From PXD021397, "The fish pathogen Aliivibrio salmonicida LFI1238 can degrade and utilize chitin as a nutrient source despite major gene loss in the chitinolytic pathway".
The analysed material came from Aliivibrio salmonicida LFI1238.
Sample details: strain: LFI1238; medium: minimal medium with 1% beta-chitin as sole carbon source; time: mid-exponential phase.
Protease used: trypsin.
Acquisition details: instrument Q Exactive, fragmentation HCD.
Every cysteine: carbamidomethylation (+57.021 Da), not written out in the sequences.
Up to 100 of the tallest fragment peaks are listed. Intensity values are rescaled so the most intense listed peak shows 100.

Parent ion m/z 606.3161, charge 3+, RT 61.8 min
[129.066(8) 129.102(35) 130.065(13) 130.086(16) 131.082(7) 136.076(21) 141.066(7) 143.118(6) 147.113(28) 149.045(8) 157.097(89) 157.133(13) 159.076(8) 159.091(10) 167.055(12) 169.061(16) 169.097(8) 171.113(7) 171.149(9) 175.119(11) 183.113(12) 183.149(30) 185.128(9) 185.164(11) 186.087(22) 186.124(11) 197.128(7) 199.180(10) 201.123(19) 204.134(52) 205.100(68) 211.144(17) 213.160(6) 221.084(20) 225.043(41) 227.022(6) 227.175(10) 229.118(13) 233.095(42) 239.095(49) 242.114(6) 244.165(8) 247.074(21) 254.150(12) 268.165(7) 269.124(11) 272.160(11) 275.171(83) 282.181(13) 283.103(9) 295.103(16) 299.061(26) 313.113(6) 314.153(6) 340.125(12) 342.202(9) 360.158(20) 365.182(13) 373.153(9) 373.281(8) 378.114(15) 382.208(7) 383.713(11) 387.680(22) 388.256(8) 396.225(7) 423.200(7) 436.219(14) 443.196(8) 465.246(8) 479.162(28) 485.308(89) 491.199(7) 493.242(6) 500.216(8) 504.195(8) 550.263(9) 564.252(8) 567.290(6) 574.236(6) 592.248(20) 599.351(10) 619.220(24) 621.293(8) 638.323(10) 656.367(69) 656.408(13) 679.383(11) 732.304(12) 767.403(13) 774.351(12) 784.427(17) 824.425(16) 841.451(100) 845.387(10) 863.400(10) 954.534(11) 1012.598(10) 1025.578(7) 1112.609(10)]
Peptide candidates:
1. TMMDILSALGQGNPIAGK, 99%
Modifications: none; Elemental formula: C77H133N21O25S2; Precursor mass error: +2.3 ppm; From protein: Thioredoxin (VSAL_I0804, B6EHI9); Protein positions: 257-274; Organism: Aliivibrio salmonicida; Precursor neutral mass: 1815.926 Da; Stretches of unproven order: T1-M2, M3-D4
Identified fragments: y1 (147.113), y2 (204.134), y3 (275.171), y4 (388.256), y5 (485.308), y6 (599.351), y7 (656.367), y8 (784.427), y9 (841.451), y10 (954.534), y11 (1025.578), y12 (1112.609), b2 (233.095), b4 (479.162), b5 (592.248), b8 (863.400), y1-H2O (129.102), y1-NH3 (130.086), y2-H2O (186.124), y8-NH3 (767.403), y9-NH3 (824.425), b5-H2O (574.236), b7-H2O (774.351), b8-H2O (845.387), a2 (205.100), a5 (564.252), internal AG (129.066), internal SA-CO (131.082), internal SA-H2O (141.066), internal LG-CO (143.118), internal AL-CO (157.133), internal SA (159.076), internal LG (171.113), internal LS-H2O (183.113), internal PI-CO (183.149), internal AL (185.128), internal GQ (186.087), internal IL-CO (199.180), internal LS (201.123), internal PI (211.144), internal IL (227.175), internal DI (229.118), internal MD (247.074), internal LSA-H2O (254.150), internal GNP (269.124), internal LSA (272.160), internal PIA (282.181), internal DIL (342.202), internal MDI (360.158), internal MMD (378.114), internal GNPI (382.208), internal NPIA (396.225), internal MMDI (491.199)